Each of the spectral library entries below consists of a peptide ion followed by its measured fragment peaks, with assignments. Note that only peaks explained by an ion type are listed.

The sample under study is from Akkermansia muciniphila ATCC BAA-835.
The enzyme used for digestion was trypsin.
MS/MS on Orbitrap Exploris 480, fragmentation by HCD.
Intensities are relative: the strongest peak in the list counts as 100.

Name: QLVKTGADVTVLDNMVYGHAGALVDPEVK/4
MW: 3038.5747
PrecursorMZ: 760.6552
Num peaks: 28
129.1021 43 y1-H2O
147.1126 12 y1
173.1282 13 internal VT-CO
201.1234 10 internal VT
214.1549 11 a2
227.1020 10 internal PE
246.1813 22 y2
398.2200 12 y12+++
472.2766 100 y4
498.2795 40 b10-H2O++
507.2852 12 b10++
547.8145 12 b11-H2O++
587.3029 12 y5
678.3504 11 y13++
796.4189 23 b8-NH3
813.4476 16 b8
850.4251 14 y16++
900.4501 20 y26+++
907.9426 33 y17++
912.5120 10 b9
927.5170 19 y9
964.4844 33 y18++
995.5491 20 b10-H2O
998.5440 20 y10
1013.5656 12 b10
1014.0052 11 y19++
1192.6354 16 y12
1355.6957 15 y13
Match confidence: high

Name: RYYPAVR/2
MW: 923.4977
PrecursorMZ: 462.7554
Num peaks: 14
112.0870 11 R-NH3 immonium
136.0755 50 Y immonium
175.1190 100 y1
257.1606 17 y2-NH3
274.1878 21 y2
345.2242 33 y3
442.2762 12 y4
454.2435 58 parent-NH3++
483.2343 13 b3
605.3382 11 y5
651.3251 32 b5
722.3967 29 a6
750.3937 23 b6
768.4083 20 y6
Match confidence: high